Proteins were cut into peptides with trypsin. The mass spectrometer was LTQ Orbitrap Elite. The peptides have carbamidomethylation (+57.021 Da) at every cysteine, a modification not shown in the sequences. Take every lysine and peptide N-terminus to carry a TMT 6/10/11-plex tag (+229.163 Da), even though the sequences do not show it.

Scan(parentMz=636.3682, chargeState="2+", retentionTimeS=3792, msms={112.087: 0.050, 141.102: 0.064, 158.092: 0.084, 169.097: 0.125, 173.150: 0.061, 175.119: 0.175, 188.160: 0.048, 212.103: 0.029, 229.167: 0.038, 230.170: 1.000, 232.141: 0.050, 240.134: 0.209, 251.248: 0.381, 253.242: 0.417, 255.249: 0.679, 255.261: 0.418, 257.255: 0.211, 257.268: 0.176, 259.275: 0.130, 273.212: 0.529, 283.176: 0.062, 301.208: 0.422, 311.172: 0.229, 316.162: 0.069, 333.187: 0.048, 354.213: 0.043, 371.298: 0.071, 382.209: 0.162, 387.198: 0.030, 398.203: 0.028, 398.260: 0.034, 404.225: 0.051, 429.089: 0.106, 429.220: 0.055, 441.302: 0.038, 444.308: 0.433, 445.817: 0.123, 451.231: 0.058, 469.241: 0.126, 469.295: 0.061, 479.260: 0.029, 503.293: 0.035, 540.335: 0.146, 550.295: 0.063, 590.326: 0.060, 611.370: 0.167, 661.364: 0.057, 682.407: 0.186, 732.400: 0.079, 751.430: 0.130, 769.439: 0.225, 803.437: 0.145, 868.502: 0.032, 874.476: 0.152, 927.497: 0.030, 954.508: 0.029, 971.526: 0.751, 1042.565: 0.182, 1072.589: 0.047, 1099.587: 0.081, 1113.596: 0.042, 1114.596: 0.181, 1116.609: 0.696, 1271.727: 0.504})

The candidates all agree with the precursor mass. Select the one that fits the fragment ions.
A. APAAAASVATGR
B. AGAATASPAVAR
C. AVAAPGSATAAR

Choose A, APAAAASVATGR. Per candidate, the matched b and y ions number 19 for A, 4 for B and 3 for C.

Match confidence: 99%
Marked peaks:
ion	m/z
tag ion	230.170
y11	971.526
a1	273.212
prec	1271.727
b1	301.208
internal PAAA	311.172
b7	769.439
internal PAA	240.134
b6	682.407
y1	175.119
b5	611.370
internal PAAAA	382.209
y10	874.476
b4	540.335
y9	803.437
b7-H2O	751.430
internal PAAAAS	469.241
y1-NH3	158.092
y8	732.400
y3-NH3	316.162
b3	469.295
y6	590.326
y7	661.364
y4	404.225
imm(R-NH3)	112.087
y2	232.141
y3	333.187
a3	441.302
y5	503.293
b2	398.260
b8	868.502
y4-NH3	387.198
y11-NH3	954.508